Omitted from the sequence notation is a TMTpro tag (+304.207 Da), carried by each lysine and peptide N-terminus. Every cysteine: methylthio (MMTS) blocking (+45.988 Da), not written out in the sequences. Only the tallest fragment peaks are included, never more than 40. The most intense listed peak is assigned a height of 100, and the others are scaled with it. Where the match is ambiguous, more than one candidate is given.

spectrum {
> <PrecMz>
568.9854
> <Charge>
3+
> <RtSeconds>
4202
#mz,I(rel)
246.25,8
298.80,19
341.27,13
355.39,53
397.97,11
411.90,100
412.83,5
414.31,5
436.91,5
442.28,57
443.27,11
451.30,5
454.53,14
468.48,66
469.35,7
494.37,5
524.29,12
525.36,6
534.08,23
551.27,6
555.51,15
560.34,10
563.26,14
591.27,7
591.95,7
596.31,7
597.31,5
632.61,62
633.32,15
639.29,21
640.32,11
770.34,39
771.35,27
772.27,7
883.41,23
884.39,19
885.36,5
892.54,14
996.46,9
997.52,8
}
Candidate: HPGLLLMDTTFR
Probability: 0.99
Could also be: none
Molecular formula: C71[13C]7H126N18[15N]2O20S
Error: -0.6 ppm
Taxon: Homo sapiens
Neutral mass: 1703.934 Da
Peptide ends: one end was not made by the enzyme
Fragment assignments:
  411.90 b5++
  468.48 b6++
  632.61 y11++
  442.28 b1 or y7++
  355.39 b4++
  770.34 y6
  534.08 b7++
  883.41 y7
  639.29 y5
  298.80 b3++
  555.51 y9++
  633.32 b9-H2O++ or b9-NH3++
  563.26 p-H2O+++
  524.29 y4
  640.32 y5 M+1
  996.46 y8
  591.27 b8++
  596.31 b3
  525.36 y4 M+1
  414.31 a1

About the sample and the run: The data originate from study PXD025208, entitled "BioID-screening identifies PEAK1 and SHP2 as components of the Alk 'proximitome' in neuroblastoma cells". Species: Homo sapiens. Sample details: strain: neuroblastoma cell line expressing inducible ALK-BirA*; material: cells; extract: streptavidin pull-down of biotinylated proteins. The enzyme used for digestion was trypsin. Instrument = Orbitrap Fusion Lumos; fragmentation = CID. Low-resolution MS/MS; allow 0.5 m/z on fragment masses.